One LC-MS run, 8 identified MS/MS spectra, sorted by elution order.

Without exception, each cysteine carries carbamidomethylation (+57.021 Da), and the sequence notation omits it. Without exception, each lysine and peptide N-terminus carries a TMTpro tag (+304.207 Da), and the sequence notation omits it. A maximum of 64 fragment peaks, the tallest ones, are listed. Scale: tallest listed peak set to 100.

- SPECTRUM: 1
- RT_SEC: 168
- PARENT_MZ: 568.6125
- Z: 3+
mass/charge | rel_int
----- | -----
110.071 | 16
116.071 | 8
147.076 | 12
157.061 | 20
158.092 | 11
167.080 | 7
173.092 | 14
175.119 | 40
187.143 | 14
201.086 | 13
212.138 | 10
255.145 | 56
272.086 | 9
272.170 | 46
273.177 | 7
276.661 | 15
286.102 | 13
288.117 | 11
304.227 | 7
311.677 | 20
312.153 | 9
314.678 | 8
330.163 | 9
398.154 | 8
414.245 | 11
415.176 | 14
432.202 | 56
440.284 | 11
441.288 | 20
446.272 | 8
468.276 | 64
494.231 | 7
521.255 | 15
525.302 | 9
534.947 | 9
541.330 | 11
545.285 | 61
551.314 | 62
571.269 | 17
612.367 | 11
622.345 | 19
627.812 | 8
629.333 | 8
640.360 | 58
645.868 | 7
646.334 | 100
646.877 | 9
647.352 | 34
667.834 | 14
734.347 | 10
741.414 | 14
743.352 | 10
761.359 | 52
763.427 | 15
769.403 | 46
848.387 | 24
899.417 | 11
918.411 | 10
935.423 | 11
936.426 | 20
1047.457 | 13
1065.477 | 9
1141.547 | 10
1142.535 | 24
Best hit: YTAESSDTLCPR, 0.99
Chemical formula: C65[13C]7H115N17[15N]2O26S; Precursor error: -0.0 ppm; Share of listed intensity explained: 63%; Order taken from the database: T2-A3
Assignments:
175.119  y1+
272.170  y2+
432.202  y3+
545.285  y4+
646.334  y5+
761.359  y6+
848.387  y7+
935.423  y8+
468.276  b1+
640.360  b3+
769.403  b4+
158.092  y1-NH3+
255.145  y2-NH3+
415.176  y3-NH3+
743.352  y6-H2O+
551.314  b2-H2O+
622.345  b3-H2O+
440.284  a1+
541.330  a2+
612.367  a3+
173.092  internal TA
201.086  internal AE
288.117  internal AES
312.153  internal DTL-H2O
330.163  internal DTL

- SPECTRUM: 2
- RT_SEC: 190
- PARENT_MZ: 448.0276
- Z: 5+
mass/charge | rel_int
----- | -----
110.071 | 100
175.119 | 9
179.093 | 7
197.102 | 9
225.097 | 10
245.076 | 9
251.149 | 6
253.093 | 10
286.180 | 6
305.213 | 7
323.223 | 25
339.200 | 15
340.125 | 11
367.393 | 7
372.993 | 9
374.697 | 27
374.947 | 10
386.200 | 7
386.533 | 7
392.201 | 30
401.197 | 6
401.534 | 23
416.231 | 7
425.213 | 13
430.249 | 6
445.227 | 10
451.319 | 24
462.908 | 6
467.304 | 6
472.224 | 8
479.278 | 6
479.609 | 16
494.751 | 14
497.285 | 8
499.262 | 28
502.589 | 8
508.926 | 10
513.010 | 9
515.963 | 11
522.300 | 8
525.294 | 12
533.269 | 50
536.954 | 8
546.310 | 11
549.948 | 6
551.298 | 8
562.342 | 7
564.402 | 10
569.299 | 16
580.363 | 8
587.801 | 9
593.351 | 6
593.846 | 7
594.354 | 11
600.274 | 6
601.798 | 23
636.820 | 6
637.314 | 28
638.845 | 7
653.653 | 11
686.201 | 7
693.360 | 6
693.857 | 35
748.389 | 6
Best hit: RTDLCDHALHISHDEL, 0.85
Chemical formula: C88[13C]7H151N27[15N]2O31S; Precursor error: -0.5 ppm; Share of listed intensity explained: 37%; Order taken from the database: R1-D3, L4-D6, H10-L16
Assignments:
339.200  b3++
533.269  b6++
601.798  b7++
401.534  b7+++
637.314  b8++
425.213  b8+++
693.857  b9++
462.908  b9+++
340.125  internal SHD
110.071  imm(H)
305.213  cleaved tag

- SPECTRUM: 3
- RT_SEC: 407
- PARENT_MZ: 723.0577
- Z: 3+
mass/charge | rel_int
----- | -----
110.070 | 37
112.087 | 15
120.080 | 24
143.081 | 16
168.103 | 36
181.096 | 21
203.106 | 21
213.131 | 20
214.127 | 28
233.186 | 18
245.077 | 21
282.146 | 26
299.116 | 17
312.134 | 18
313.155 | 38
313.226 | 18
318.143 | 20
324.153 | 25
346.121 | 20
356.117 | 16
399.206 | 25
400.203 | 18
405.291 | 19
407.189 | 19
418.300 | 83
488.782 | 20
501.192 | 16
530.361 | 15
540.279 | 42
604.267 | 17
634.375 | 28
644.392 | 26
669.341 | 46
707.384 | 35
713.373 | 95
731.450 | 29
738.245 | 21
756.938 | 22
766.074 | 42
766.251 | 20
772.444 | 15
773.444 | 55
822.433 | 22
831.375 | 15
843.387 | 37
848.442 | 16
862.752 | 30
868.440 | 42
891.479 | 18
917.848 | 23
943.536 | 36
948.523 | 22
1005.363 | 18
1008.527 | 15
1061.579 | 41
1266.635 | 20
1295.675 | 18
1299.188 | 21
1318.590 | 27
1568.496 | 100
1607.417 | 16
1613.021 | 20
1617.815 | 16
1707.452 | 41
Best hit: LPEEVATPTTDEEK, 0.90
Chemical formula: C82[13C]14H157N17[15N]4O34; Precursor error: -1.9 ppm; Share of listed intensity explained: 13%; Order taken from the database: P2-E3, T7-K14
Assignments:
1295.675  y9+
418.300  b1+
644.392  b3+
773.444  b4+
943.536  b6+
1008.527  y6-H2O+

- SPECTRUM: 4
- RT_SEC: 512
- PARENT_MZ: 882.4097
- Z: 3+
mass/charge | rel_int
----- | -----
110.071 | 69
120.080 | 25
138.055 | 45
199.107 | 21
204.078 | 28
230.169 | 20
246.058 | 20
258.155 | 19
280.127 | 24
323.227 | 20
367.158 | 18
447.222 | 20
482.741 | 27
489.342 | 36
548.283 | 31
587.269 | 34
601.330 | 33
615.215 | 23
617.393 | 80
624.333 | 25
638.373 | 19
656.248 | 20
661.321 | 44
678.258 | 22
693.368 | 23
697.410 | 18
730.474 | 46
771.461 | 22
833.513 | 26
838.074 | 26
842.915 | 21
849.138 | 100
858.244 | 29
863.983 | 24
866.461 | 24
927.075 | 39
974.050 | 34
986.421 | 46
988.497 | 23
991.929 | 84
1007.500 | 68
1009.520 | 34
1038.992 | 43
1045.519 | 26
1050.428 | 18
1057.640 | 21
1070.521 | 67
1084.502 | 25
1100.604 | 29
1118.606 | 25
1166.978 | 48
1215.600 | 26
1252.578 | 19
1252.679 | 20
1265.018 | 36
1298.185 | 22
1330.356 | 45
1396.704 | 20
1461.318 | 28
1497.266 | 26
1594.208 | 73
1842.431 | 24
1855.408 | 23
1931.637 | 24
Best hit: ALQLEDGSFCAVPEGSENDM[Oxidation]R, 0.90
Chemical formula: C103[13C]7H174N28[15N]2O41S2; Precursor error: +0.1 ppm; Share of listed intensity explained: 15%; Order taken from the database: A1-L2, E5-S8, F9-V12, P13-R21
Assignments:
1050.428  y9+
489.342  b2+
617.393  b3+
730.474  b4+
1118.606  b8+
258.155  y2-CH4SO+
986.421  y9-CH4SO+
1100.604  b8-H2O+
120.080  imm(F)

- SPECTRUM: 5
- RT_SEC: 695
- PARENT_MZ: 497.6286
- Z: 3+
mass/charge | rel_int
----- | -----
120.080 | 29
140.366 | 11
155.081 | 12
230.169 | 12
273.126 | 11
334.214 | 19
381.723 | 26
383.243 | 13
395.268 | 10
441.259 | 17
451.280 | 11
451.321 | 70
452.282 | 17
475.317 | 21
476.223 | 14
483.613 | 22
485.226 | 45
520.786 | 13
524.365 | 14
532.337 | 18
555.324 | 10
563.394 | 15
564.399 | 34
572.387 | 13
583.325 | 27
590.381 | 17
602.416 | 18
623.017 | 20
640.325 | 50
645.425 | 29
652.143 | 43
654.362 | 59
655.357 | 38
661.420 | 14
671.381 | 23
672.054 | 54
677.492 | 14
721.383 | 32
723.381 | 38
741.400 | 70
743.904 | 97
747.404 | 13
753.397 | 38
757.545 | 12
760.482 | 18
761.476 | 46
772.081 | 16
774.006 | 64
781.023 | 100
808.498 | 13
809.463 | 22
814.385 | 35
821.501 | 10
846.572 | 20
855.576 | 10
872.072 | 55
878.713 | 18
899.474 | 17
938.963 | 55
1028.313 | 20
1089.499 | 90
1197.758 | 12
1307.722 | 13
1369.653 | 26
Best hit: FMACLLK, 0.99
Chemical formula: C56[13C]14H117N11[15N]4O15S2; Precursor error: -0.4 ppm; Share of listed intensity explained: 16%; Order taken from the database: none
Assignments:
451.321  y1+
564.399  y2+
677.492  y3+
452.282  b1+
583.325  b2+
654.362  b3+
814.385  b4+
555.324  a2+
120.080  imm(F)

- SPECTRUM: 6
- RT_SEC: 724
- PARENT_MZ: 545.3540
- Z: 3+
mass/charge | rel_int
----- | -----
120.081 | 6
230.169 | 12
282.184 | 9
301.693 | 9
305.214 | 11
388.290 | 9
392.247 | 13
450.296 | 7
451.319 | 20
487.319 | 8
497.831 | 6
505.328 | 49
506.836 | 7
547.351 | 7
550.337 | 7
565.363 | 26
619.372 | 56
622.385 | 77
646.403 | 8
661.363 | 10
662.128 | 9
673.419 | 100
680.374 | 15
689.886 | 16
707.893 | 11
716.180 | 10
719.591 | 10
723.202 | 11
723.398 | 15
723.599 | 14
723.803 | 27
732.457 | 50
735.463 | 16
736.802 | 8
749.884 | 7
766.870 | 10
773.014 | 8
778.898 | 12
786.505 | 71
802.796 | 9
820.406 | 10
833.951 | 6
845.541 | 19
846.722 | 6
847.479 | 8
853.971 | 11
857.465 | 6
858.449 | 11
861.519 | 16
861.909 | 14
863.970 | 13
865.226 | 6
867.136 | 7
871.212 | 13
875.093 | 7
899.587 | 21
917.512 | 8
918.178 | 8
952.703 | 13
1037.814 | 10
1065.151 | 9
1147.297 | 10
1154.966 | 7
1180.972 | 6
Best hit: SIPALLLGNK, 0.99
Chemical formula: C63[13C]14H134N14[15N]4O19; Precursor error: -1.3 ppm; Share of listed intensity explained: 41%; Order taken from the database: P3-A4
Assignments:
451.319  y1+
565.363  y2+
622.385  y3+
735.463  y4+
392.247  b1+
505.328  b2+
673.419  b4+
786.505  b5+
899.587  b6+
547.351  y2-H2O+
487.319  b2-H2O+
305.214  cleaved tag

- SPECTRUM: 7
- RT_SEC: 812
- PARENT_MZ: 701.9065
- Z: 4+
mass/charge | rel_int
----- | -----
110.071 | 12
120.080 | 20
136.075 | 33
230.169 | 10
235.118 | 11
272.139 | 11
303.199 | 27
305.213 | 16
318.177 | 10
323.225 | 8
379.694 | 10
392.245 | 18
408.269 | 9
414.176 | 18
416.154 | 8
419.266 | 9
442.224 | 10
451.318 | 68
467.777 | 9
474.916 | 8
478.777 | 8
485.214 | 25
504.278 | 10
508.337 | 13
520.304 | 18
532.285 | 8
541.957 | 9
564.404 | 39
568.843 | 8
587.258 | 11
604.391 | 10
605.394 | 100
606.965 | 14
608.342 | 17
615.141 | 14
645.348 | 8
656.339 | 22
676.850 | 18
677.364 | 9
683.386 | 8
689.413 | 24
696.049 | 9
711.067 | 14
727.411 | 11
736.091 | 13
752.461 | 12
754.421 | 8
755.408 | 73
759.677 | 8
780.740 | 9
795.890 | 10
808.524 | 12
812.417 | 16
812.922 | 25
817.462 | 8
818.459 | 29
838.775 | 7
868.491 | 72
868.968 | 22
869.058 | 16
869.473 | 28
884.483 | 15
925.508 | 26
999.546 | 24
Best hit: SPTVEYISAHPHILFMLLK, 0.99
Chemical formula: C120[13C]14H212N26[15N]4O32S; Precursor error: +0.5 ppm; Share of listed intensity explained: 33%; Order taken from the database: P2-V4, Y6-H12, M16-L17
Assignments:
451.318  y1+
564.404  y2+
808.524  y4+
392.245  b1+
689.413  b4+
818.459  b5+
812.417  b12++
541.957  b12+++
868.968  b13++
925.508  b14++
110.071  imm(H)
120.080  imm(F)
136.075  imm(Y)
305.213  cleaved tag
812.922  b12++ isotope
869.473  b13++ isotope

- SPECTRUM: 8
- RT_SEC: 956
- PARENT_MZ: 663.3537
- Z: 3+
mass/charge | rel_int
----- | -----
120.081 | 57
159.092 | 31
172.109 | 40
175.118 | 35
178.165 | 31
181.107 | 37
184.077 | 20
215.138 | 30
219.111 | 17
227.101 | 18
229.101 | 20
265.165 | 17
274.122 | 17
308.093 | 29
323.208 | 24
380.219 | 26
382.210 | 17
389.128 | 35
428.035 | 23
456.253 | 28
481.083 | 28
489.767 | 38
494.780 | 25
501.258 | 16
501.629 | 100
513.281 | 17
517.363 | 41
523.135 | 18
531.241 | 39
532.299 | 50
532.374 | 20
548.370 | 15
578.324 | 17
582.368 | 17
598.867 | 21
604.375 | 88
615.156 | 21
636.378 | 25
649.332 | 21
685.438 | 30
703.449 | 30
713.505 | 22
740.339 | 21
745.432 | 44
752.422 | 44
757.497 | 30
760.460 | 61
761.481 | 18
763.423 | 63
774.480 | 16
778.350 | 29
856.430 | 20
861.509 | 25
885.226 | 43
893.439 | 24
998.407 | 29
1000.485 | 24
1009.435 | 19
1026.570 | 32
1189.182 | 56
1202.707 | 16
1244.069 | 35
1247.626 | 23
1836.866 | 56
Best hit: WIVGPMFLYLCER, 0.99
Chemical formula: C88[13C]7H143N19[15N]2O21S2; Precursor error: +0.4 ppm; Share of listed intensity explained: 19%; Order taken from the database: W1-I2, P5-M6, F7-L8, Y9-E12
Assignments:
175.118  y1+
740.339  y5+
1000.485  y7+
604.375  b2+
703.449  b3+
760.460  b4+
685.438  b3-H2O+
120.081  imm(F)
159.092  imm(W)

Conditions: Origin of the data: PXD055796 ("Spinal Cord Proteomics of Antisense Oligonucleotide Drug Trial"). Organism(s): Homo sapiens. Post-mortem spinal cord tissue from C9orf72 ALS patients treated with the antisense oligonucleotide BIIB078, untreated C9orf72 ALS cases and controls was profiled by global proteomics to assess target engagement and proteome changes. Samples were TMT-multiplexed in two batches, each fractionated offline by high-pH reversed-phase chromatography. Sample details: run type: fraction series; material: spinal cord tissue; extract: high-pH reversed-phase peptide fraction; fraction: 49. For digestion, trypsin was used. Setup: Orbitrap Astral, HCD.